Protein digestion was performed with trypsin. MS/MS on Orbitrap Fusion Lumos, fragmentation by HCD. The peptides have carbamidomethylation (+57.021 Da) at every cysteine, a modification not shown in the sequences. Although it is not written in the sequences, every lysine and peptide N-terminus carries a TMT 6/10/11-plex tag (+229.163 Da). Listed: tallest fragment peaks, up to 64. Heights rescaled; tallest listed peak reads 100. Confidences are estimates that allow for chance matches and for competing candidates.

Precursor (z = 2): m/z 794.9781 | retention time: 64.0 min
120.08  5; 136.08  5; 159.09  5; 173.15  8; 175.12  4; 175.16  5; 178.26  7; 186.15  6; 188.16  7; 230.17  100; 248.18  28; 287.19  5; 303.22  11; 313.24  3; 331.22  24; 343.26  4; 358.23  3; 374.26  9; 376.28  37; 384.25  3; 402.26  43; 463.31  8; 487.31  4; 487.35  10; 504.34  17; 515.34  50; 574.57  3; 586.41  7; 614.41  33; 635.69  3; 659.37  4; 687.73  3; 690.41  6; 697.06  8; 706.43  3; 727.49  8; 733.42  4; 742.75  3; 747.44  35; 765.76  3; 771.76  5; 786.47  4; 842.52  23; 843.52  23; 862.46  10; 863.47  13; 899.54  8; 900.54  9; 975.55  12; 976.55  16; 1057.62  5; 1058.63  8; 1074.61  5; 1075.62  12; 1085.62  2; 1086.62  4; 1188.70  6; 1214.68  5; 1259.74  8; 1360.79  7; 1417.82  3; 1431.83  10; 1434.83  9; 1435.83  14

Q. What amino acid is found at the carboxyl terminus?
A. Lysine, written K.

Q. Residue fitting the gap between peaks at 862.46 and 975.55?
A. The peaks are 113.09 apart, matching leucine or isoleucine (L/I) with residue mass 113.08.

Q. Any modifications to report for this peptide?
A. No modifications to list.

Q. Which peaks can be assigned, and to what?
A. 376.28 y1 +K, 504.34 y2 +Q, 690.41 y3 +W, 747.44 y4 +G, 862.46 y5 +D, 975.55 y6 +L, 1074.61 y7 +V, 331.22 b1 +T, 402.26 b2 +A, 515.34 b3 +L, 614.41 b4 +V, 727.49 b5 +L, 842.52 b6 +D, 899.54 b7 +G, 1085.62 b8 +W, 487.31 y2-NH3, 384.25 b2-H2O, 303.22 a1, 374.26 a2, 487.35 a3, 586.41 a4, 1057.62 a8, 159.09 immonium W, 230.17 tag ion, 843.52 b6 M+1, 900.54 b7 M+1

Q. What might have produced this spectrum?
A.
#1 TALVLDGWQK 99%

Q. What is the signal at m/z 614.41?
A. mz=614.41; ion=b4; description=the first 4 residues (TALV), charge 1+

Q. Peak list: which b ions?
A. b1, b2, b3, b4, b5, b6, b7 and b8.

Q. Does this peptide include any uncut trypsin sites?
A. No site was missed.

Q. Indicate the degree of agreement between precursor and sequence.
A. Calculated m/z 794.9768 implies an error of +1.7 ppm.